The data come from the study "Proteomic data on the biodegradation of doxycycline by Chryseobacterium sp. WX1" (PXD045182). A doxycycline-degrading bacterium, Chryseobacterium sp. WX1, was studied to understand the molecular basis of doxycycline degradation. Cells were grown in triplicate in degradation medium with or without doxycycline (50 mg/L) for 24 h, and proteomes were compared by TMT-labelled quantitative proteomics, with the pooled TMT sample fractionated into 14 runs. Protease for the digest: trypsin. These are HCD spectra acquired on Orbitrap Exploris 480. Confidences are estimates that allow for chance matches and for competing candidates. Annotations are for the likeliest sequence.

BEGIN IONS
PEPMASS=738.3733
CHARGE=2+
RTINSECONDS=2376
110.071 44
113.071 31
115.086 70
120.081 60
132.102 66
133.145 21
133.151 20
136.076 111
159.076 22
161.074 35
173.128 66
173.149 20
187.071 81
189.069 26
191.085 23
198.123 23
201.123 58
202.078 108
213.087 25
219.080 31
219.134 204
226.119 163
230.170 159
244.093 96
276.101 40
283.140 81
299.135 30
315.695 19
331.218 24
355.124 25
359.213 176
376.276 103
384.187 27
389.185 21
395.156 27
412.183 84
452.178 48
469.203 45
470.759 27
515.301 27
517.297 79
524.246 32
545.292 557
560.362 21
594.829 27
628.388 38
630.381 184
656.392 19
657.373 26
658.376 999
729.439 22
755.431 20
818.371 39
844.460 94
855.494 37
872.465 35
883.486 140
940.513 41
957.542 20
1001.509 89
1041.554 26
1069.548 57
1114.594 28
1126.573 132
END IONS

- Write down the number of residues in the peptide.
  Number of residues: 11.

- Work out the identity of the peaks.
  132.102 y1 +L | 219.134 y2 +S | 818.371 y8 | 359.213 b1 +(tmt)-E | 545.292 b2 +W | 658.376 b3 +I | 755.431 b4 +P | 883.486 b5 +Q | 940.513 b6 +G | 1069.548 b7 +E | 1126.573 b8 +G | 201.123 y2-H2O | 389.185 y4-H2O | 331.218 a1 | 517.297 a2 | 630.381 a3 | 855.494 a5 | 1041.554 a7 | 159.076 GE-CO internal | 161.074 GM-CO internal | 187.071 GE internal | 189.069 GM internal | 191.085 MS-CO internal | 198.123 PQ-CO internal | 219.080 MS internal | 226.119 PQ internal | 244.093 GEG internal | 276.101 GMS internal | 283.140 PQG internal | 412.183 PQGE internal | 469.203 PQGEG internal | 230.170 tag ion

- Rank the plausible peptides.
  - (tmt)-EWIPQGEGMSL: confident

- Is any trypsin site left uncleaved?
  There are none.

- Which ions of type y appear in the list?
  y1, y2 and y8.